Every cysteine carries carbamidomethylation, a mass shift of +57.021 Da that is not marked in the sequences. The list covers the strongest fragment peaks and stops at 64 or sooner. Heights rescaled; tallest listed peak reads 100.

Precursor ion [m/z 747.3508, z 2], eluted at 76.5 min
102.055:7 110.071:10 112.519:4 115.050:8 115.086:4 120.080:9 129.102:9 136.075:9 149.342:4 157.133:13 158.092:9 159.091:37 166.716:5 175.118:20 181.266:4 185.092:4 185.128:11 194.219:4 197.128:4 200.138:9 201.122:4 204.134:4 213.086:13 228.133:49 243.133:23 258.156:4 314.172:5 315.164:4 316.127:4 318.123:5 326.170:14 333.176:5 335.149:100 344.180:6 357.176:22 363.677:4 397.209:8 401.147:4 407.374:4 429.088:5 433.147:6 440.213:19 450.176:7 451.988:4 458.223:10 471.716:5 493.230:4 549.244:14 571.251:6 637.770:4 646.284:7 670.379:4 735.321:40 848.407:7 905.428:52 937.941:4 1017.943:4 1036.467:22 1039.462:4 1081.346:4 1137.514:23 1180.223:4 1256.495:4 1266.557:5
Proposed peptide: (+43.01)-ALETMGLWVDCR
Confidence: high
Mods: carbamylation on the N-terminus
Formula: C63H100N18O20S2
Error: +4.5 ppm
Matched intensity: 72%
Source protein: Platelet glycoprotein IX (GP9, P14770)
Location: 28-39
Organism: Homo sapiens
Observed mass: 1492.687 Da
Stretches of unproven order: none
Identified fragments:
102.055,imm(E)
115.050,b(1)
158.092,y(1)-NH3
159.091,imm(W)
175.118,y(1)
200.138,a(2)
228.133,b(2)
243.133,internal-LE
318.123,y(2)-NH3
326.170,internal-LET-H2O
335.149,y(2)
344.180,internal-LET
357.176,b(3)
433.147,y(3)-NH3
440.213,b(4)-H2O
450.176,y(3)
458.223,b(4)
549.244,y(4)
571.251,b(5)-H2O
646.284,b(6)
735.321,y(5)
848.407,y(6)
905.428,y(7)
1036.467,y(8)
1137.514,y(9)
1266.557,y(10)

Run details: The sample comes from Homo sapiens. The sample: clinical group: histologically normal; time: adult; material: platelets; extract: basic reversed-phase peptide fractionation; method: basic reversed-phase fractionation, LTQ Orbitrap Velos; fraction: 17. Digestion of the proteins employed trypsin. Fragmentation by HCD.